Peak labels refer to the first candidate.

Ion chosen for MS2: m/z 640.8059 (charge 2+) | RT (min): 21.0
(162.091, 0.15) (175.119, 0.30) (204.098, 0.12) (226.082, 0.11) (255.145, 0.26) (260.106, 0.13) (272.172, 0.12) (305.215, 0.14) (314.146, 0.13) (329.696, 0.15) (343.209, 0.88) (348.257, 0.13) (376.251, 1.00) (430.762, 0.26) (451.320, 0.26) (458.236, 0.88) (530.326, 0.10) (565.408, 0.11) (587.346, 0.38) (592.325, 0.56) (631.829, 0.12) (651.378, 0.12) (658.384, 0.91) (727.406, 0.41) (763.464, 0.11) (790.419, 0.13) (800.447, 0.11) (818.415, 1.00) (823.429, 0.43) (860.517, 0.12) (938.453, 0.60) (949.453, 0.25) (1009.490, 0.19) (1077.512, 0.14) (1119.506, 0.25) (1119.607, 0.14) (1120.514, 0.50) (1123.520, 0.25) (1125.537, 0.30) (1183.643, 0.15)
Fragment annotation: y2 at 204.098, b1 at 376.251, b3 at 530.326, b4 at 587.346, b5 at 658.384, b6 at 818.415, b7 at 949.453, b8 at 1077.512, y3-H2O at 314.146, a1 at 348.257, a6 at 790.419, whole tag at 305.215
Candidate peptides:
* (tmtpro)-APGGAC(cam)MQNA - 99%
PTMs: a TMTpro tag on the N-terminus and carbamidomethylation on C6
Elemental formula: C45[13C]7H86N14[15N]2O17S2
Mass error: -0.1 ppm
Cleavages seen: 7 of 9
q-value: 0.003
Source protein: ADP-ribosylhydrolase ARH1 (Adprh, P54923)
Protein's organism: Mus musculus

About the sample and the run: Sample source (organism): Mus musculus. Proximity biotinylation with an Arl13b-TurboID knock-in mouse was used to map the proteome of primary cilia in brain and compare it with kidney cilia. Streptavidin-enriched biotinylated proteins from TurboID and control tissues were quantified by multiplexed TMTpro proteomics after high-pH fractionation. The proteins underwent trypsin digestion. Fragmentation = HCD.